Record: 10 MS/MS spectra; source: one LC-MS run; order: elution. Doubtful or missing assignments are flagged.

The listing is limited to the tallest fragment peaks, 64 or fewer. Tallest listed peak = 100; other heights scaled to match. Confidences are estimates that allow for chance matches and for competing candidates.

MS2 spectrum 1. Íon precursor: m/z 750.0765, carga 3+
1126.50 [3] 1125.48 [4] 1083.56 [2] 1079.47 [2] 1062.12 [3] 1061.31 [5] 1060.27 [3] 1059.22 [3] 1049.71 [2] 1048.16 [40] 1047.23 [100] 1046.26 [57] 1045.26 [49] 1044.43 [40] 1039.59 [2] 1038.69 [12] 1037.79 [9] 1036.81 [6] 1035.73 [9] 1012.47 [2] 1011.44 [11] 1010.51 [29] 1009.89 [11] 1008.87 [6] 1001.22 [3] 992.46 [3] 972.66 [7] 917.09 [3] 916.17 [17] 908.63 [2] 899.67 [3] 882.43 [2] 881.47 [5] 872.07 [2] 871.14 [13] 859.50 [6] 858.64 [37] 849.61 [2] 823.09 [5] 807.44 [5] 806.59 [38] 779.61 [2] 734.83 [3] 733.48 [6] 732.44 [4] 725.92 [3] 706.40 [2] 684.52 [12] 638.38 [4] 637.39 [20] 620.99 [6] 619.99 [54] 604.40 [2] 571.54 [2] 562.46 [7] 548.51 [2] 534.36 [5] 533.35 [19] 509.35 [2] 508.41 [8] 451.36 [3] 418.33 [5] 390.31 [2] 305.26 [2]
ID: [+304.2071]-IDASK[+304.2071]N[+0.9840]EEDEGK[+304.2071] [almost certain]
Peak labels:
  390.31 a1
  418.33 b1
  451.36 y1
  508.41 y2
  509.35 y2 iso1
  533.35 b2
  534.36 b2 iso1
  604.40 b3
  619.99 b6(2+)
  637.39 y3
  638.38 y3 iso1
  684.52 b7(2+)
  779.61 y8(2+)
  806.59 b9(2+)
  823.09 y9(2+)
  858.64 y10(2+)
  871.14 b10(2+)
  881.47 y5
  882.43 y5 iso1
  899.67 b11(2+)
  916.17 y11(2+)
  1010.51 y6
  1011.44 y6 iso1
  1125.48 y7
  1126.50 y7 iso1

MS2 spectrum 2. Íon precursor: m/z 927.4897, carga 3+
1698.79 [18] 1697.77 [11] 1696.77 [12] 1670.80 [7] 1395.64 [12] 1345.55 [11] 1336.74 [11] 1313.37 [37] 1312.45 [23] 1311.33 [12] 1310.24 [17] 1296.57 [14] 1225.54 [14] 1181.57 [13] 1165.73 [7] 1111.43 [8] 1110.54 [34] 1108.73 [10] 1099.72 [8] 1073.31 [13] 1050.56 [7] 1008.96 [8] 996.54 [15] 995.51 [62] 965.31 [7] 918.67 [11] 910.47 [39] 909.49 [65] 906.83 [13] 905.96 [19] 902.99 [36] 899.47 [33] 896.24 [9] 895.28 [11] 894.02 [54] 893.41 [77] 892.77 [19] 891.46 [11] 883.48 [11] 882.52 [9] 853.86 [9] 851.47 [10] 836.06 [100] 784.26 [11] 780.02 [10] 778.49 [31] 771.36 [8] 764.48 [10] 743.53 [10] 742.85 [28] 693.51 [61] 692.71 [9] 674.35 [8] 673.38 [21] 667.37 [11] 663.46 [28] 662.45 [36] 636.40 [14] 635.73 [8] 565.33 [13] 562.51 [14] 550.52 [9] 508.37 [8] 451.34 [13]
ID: [+304.2071]-K[+304.2071]QEEFDVAN[+0.9840]N[+0.9840]GSSQANK[+304.2071] [almost certain]
Peak labels:
  451.34 y1
  562.51 b4(2+)
  565.33 y2
  636.40 y3
  693.51 b6(2+)
  742.85 b7(2+)
  764.48 y4
  778.49 b8(2+)
  836.06 b9(2+)
  851.47 y5
  893.41 b10(2+)
  894.02 y14(2+)
  965.31 b12(2+)
  995.51 y7
  996.54 y7 iso1
  1008.96 b13(2+)
  1073.31 b14(2+)
  1099.72 b15-H2O(2+)
  1108.73 b15(2+)
  1110.54 y8
  1111.43 y8 iso1
  1165.73 b16(2+)
  1225.54 y9
  1296.57 y10
  1395.64 y11
  1670.80 b9

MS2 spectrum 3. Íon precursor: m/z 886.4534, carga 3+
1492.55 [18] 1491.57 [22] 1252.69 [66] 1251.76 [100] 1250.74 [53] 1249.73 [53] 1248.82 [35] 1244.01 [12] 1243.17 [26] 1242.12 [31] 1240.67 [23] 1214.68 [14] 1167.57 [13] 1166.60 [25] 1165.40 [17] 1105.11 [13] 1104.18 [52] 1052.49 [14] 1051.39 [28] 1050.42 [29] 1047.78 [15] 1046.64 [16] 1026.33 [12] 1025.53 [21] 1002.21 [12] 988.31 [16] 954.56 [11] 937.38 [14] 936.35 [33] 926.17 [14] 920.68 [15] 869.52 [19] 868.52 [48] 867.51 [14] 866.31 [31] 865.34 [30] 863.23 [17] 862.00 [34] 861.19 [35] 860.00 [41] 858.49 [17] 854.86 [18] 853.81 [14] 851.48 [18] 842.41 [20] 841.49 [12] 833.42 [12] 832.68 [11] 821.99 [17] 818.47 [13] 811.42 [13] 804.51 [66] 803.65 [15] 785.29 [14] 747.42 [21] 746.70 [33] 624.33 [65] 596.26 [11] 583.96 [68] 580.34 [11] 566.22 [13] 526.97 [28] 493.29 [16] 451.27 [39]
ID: [+304.2071]-K[+304.2071]WENPTQN[+0.9840]NAGLEDFER [more likely than not]; or [+304.2071]-K[+304.2071]WENPTQ[+0.9840]NNAGLEDFER [less likely]; or [+304.2071]-K[+304.2071]WENPTQNN[+0.9840]AGLEDFER [less likely]
Positional isomers that this scan does not fully resolve.
Peak labels for the leading candidate:
  451.27 y3
  526.97 b3(2+)
  566.22 y4
  583.96 b4(2+)
  747.42 b7(2+)
  803.65 y14(2+)
  804.51 b8(2+)
  865.34 y7
  936.35 y8
  937.38 y8 iso1
  1046.64 b13(2+)
  1050.42 y9
  1104.18 b14(2+)
  1165.40 y10
  1166.60 b4
  1167.57 b4 iso1
  1242.12 b16(2+)
  1491.57 y13
  1492.55 y13 iso1

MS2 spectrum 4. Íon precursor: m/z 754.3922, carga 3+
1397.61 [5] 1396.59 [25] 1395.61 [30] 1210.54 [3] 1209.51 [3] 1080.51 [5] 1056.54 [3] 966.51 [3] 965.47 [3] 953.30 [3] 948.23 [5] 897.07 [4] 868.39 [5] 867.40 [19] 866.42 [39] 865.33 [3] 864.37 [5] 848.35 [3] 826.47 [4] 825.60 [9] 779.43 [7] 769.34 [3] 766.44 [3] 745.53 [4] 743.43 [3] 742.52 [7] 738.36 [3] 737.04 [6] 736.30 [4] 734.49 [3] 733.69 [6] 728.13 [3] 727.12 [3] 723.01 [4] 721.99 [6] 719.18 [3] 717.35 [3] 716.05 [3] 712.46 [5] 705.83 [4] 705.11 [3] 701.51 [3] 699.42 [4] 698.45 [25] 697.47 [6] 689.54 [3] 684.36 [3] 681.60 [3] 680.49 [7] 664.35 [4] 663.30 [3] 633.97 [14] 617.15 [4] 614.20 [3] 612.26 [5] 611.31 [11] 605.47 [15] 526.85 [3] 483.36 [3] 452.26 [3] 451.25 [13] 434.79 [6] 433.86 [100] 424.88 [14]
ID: [+304.2071]-YLVVN[+0.9840]ADEGEPGTC[+57.0215]K[+304.2071] [highly likely]
Peak labels:
  424.88 y5-H2O(2+)
  433.86 y5(2+)
  451.25 y1
  452.26 y1 iso1
  526.85 y7(2+)
  605.47 b8(2+)
  611.31 y2
  612.26 y2 iso1
  633.97 b9(2+)
  680.49 b3
  681.60 b3 iso1
  684.36 y10(2+)
  698.45 b10(2+)
  712.46 y3
  769.34 y4
  779.43 b4
  825.60 b13(2+)
  866.42 y5
  867.40 y5 iso1
  965.47 b6
  966.51 b6 iso1
  1080.51 b7
  1209.51 b8
  1210.54 b8 iso1
  1395.61 b10
  1396.59 b10 iso1

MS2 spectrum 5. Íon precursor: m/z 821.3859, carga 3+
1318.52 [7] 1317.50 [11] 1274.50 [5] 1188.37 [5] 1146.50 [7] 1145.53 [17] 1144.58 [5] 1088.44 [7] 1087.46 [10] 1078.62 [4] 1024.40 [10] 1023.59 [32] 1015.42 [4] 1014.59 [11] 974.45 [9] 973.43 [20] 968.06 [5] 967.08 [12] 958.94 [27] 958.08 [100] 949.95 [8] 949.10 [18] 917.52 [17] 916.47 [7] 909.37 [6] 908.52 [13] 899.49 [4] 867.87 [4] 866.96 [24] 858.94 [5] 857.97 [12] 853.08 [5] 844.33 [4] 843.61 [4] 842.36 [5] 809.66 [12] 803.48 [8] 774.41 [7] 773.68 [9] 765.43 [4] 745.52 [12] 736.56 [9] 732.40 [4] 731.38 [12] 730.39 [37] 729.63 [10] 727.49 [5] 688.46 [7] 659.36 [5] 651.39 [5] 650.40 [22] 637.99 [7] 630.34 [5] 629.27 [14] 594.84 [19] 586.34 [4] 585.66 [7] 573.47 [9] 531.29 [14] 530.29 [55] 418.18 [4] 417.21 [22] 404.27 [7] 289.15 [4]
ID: [+304.2071]-VYC[+57.0215]DMNTEN[+0.9840]GGWTVIQNR [about even]
Peak labels:
  289.15 y2
  404.27 b1
  417.21 y3
  418.18 y3 iso1
  530.29 y4
  531.29 y4 iso1
  573.47 y10(2+)
  594.84 b7(2+)
  629.27 y5
  630.34 y5 iso1
  637.99 y11(2+)
  688.46 y12(2+)
  727.49 b3
  730.39 y6
  731.38 y6 iso1
  736.56 y13-H2O(2+) or b10-H2O(2+)
  745.52 y13(2+) or b10(2+)
  773.68 b11(2+)
  842.36 b4
  857.97 b12-H2O(2+)
  866.96 b12(2+)
  899.49 y7-NH3
  908.52 b13-H2O(2+)
  916.47 y7
  917.52 b13(2+)
  958.08 b14-H2O(2+)
  967.08 b14(2+)
  973.43 b5 or y8
  1014.59 b15-H2O(2+)
  1023.59 b15(2+)
  1078.62 b16-H2O(2+)
  1087.46 b6
  1088.44 b6 iso1
  1144.58 b17(2+)
  1145.53 y10
  1146.50 y10 iso1
  1188.37 b7
  1274.50 y11
  1317.50 b8
  1318.52 b8 iso1

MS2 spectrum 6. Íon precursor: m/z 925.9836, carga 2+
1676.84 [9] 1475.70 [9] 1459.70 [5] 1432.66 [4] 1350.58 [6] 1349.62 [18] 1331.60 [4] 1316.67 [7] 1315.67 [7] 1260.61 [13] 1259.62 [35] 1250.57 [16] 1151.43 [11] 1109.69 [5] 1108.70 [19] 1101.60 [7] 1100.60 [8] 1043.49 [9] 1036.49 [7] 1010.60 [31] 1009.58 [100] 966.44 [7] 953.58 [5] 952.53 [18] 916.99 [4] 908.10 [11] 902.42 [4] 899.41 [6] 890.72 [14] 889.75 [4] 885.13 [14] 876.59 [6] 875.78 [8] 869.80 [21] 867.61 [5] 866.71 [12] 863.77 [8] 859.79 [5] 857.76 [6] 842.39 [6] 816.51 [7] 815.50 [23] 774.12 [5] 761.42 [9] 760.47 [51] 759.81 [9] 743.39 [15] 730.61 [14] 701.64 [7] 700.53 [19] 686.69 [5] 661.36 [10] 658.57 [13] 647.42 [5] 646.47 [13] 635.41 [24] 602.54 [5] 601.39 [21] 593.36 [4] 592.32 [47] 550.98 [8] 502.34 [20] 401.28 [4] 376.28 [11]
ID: [+304.2071]-ATDC[+47.9847]VGHDVVTLLR [highly likely]
Peak labels:
  376.28 b1
  401.28 y3
  502.34 y4
  592.32 b3
  593.36 b3 iso1
  601.39 y5
  602.54 y5 iso1
  700.53 y6
  701.64 y6 iso1
  743.39 b4
  815.50 y7
  816.51 y7 iso1
  842.39 b5
  899.41 b6
  916.99 precursor-H2O(2+)
  952.53 y8
  953.58 y8 iso1
  1009.58 y9
  1010.60 y9 iso1
  1036.49 b7
  1108.70 y10
  1109.69 y10 iso1
  1151.43 b8
  1250.57 b9
  1259.62 y11
  1260.61 y11 iso1
  1331.60 b10-H2O
  1349.62 b10
  1350.58 b10 iso1
  1432.66 b11-H2O
  1475.70 y13
  1676.84 b13

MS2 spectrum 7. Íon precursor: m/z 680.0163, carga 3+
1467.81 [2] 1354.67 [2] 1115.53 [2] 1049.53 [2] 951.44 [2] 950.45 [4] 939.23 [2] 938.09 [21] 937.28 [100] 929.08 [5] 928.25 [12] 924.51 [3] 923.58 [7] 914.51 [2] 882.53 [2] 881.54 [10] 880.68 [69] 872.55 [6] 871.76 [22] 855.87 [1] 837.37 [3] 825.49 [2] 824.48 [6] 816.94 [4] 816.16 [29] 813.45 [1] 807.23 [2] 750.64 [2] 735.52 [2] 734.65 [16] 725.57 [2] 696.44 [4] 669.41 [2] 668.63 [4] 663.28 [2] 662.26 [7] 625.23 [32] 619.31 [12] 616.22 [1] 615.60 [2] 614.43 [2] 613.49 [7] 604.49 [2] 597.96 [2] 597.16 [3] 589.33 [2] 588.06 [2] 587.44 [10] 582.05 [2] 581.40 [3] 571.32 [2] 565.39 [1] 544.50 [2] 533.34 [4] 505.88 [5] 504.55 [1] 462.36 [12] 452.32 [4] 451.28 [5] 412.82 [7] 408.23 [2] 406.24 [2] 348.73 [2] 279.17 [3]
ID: [+304.2071]-DLYQVSNTELYEIF [highly likely]
Peak labels:
  279.17 y2
  462.36 b5(2+)
  533.34 b2
  613.49 b8(2+)
  696.44 b3
  725.57 b10-H2O(2+)
  734.65 b10(2+)
  816.16 b11(2+)
  824.48 b4
  825.49 b4 iso1
  871.76 b12-H2O(2+)
  880.68 b12(2+)
  914.51 y7
  923.58 b5
  924.51 b5 iso1
  928.25 b13-H2O(2+)
  937.28 b13(2+)
  1115.53 y9
  1354.67 b9
  1467.81 b10

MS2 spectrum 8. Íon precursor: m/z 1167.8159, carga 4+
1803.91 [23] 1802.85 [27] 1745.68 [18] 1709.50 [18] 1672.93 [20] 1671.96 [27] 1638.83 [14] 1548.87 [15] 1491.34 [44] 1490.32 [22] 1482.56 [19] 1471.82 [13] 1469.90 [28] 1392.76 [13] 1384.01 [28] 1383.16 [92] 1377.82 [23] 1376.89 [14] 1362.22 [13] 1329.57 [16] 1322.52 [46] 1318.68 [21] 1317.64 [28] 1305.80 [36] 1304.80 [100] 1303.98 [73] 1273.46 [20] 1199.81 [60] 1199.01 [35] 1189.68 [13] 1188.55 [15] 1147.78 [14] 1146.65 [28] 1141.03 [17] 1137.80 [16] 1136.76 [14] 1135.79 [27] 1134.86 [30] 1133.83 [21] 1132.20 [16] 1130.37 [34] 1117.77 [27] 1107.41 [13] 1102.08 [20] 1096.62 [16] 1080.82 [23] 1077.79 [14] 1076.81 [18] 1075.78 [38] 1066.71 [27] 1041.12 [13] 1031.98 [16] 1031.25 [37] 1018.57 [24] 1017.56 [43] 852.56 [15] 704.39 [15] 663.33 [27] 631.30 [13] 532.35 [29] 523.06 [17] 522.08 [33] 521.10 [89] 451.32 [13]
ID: not identified

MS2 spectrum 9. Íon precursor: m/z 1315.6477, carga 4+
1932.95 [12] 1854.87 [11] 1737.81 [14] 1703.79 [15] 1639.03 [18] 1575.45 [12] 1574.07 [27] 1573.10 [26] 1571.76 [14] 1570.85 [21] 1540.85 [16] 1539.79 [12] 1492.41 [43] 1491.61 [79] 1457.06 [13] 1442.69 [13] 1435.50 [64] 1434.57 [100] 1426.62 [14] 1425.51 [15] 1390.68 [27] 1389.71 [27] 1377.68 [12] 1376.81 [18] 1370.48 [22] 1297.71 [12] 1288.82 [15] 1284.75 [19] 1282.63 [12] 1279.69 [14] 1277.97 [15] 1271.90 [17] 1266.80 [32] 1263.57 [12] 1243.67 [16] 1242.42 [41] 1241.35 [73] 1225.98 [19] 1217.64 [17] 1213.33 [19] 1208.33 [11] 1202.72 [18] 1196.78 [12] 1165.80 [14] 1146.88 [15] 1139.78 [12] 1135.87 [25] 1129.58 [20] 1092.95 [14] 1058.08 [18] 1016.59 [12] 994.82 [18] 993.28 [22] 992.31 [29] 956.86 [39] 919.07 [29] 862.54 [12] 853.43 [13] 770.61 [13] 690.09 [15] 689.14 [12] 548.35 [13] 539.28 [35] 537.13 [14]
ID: [+304.2071]-EVEEDLDELYDSLEMYNPSDSGPEMEETESILSTPK[+304.2071]PK[+304.2071] picked at isotope +1 [highly likely]
Peak labels:
  539.28 y4(2+)
  548.35 y2
  690.09 y7(2+)
  956.86 y21(3+)
  994.82 y22(3+)
  1092.95 y24(3+)
  1135.87 y25(3+)
  1241.35 y17(2+)
  1263.57 b8
  1279.69 b19-H2O(2+)
  1284.75 y18(2+)
  1288.82 b19(2+)
  1376.81 b9 or y20-H2O(2+)
  1389.71 b21(2+)
  1434.57 y21(2+)
  1491.61 y22(2+)
  1539.79 b10
  1573.10 y23(2+)
  1854.87 b13

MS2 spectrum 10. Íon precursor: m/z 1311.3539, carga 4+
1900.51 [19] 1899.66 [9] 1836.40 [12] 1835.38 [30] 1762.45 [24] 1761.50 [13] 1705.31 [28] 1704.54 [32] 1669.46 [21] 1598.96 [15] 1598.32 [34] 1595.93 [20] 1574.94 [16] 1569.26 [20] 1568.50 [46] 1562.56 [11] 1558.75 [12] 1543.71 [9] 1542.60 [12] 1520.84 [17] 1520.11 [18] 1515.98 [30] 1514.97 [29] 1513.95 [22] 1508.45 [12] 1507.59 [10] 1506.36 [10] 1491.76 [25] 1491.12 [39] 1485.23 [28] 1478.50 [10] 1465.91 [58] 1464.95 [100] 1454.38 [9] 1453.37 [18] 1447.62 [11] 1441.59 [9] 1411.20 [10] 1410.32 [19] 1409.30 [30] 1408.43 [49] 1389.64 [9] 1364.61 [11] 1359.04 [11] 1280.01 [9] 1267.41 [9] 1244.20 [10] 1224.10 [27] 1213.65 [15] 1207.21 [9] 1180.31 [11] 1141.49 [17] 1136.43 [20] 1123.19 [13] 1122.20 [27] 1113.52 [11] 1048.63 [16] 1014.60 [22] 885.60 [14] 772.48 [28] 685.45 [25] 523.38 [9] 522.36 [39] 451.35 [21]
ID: [+304.2071]-TC[+57.0215]N[+0.9840]C[+57.0215]ETEDYGEK[+304.2071]FDENDVITC[+57.0215]FANFESDEVELSYAK[+304.2071] [about even]; or [+304.2071]-TC[+57.0215]NC[+57.0215]ETEDYGEK[+304.2071]FDEN[+0.9840]DVITC[+57.0215]FANFESDEVELSYAK[+304.2071] [less likely]; or [+304.2071]-TC[+57.0215]NC[+57.0215]ETEDYGEK[+304.2071]FDENDVITC[+57.0215]FANFESDEVELSYAK[+304.2071] picked at isotope +1 [less likely]
Peak labels for the leading candidate:
  451.35 y1
  522.36 y2
  523.38 y2 iso1
  685.45 y3
  772.48 y4
  885.60 y5
  1014.60 y6
  1180.31 b14(2+)
  1359.04 b17(2+)
  1408.43 b18(2+)
  1464.95 b19(2+)
  1478.50 b9
  1515.98 b20(2+)
  1595.93 b21(2+)
  1669.46 b22(2+)
  1704.54 b23(2+)
  1835.38 b25(2+)

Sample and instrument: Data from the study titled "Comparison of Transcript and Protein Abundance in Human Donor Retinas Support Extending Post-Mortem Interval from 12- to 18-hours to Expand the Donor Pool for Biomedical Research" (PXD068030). In terms of species, the sample is from Homo sapiens. Sample details: material: retina (macular punch inferior to fovea); mixed in multiplex: post-mortem interval 12 h and 18 h, 7 donors; fraction: high pH fraction 22% acetonitrile. The peptides come from proteins digested with trypsin. Precursors were fragmented using CID; instrument: Orbitrap Eclipse. Fragment masses are of low resolution, good to about 0.5 m/z.